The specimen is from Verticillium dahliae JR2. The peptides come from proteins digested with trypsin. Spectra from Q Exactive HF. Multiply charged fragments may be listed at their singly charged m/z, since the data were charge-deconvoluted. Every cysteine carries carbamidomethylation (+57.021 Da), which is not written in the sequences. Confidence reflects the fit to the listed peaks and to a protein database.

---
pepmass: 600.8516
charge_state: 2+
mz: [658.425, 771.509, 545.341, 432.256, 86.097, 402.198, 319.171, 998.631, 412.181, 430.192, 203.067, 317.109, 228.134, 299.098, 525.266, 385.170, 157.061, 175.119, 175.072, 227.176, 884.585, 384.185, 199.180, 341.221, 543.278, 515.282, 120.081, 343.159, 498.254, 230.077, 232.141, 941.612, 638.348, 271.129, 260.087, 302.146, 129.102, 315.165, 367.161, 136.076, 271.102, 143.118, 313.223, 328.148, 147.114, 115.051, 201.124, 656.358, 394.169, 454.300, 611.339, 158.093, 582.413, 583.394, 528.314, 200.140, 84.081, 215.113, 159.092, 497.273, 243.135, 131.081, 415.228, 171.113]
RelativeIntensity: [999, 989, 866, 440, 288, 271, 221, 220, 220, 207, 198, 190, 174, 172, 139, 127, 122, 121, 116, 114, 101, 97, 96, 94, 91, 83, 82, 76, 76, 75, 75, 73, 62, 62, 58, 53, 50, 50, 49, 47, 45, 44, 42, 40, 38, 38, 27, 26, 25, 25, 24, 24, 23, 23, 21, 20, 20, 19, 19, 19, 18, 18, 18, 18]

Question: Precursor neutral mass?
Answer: With 1.00728 as the proton mass, (m/z − 1.00728) × 2 = 1199.689 Da.

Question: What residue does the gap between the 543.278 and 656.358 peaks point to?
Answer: The distance between the peaks is 113.080, which fits the residue mass of leucine or isoleucine (L/I), 113.084.

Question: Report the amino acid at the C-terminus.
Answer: R (arginine).

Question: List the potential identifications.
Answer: SDGGLLILLSGR (high, 99%)

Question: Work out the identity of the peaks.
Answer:
* 175.119 = y1
* 232.141 = y2
* 319.171 = y3
* 432.256 = y4
* 545.341 = y5
* 658.425 = y6
* 771.509 = y7
* 884.585 = y8
* 941.612 = y9
* 998.631 = y10
* 203.067 = b2
* 260.087 = b3
* 317.109 = b4
* 430.192 = b5
* 543.278 = b6
* 656.358 = b7
* 158.093 = y1-NH3
* 215.113 = y2-NH3
* 302.146 = y3-NH3
* 415.228 = y4-NH3
* 528.314 = y5-NH3
* 299.098 = b4-H2O
* 412.181 = b5-H2O
* 525.266 = b6-H2O
* 638.348 = b7-H2O
* 175.072 = a2
* 402.198 = a5
* 515.282 = a6
* 115.051 = int GG
* 143.118 = int GL-CO
* 171.113 = int GL
* 199.180 = int LL-CO
* 201.124 = int LS
* 227.176 = int LL
* 228.134 = int GGL
* 230.077 = int DGG
* 343.159 = int DGGL
* 86.097 = imm. L/I

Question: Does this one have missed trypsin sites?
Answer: Missed cleavages: none.

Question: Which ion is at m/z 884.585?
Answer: Identity of m/z 884.585: y8 - the last 8 residues (LLILLSGR), charge 1+.

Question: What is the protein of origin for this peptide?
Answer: Biotin carboxylase (BJF96_g3229, A0AA44WMY0), residues 658 to 669 (not unique: other genes encoding it, 1).

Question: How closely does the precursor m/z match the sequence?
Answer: The deviation from the calculated m/z of 600.8510 is +1.0 ppm.